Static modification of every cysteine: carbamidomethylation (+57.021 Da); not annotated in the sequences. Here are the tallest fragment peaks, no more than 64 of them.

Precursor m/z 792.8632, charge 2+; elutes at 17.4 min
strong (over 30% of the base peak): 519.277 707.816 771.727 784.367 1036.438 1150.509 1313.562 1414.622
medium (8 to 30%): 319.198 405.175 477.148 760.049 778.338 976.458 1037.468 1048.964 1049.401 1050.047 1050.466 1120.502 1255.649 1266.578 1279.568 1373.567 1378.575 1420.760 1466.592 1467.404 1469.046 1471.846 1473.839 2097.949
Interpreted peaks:
y3 +ATK: 319.198
y5 +AE: 519.277
y9: 1036.438
y10 +N: 1150.509
y11 +Y: 1313.562
y12 +T: 1414.622
y12 2+: 707.816
b9-NH3: 1049.401
Rank 1: AVTYNDESWAEATK (high, 90%)
Modified residues: none
Calculated mass: 1583.7104 Da
Precursor error: +0.9 ppm
Bonds covered: 6 of 13
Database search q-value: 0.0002
Observed mass: 1583.712 Da
Residues the ladder does not order: A1-V2, D6-W9, A10-E11, A12-K14

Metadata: Digestion protease: trypsin. Instrument | TripleTOF 6600+.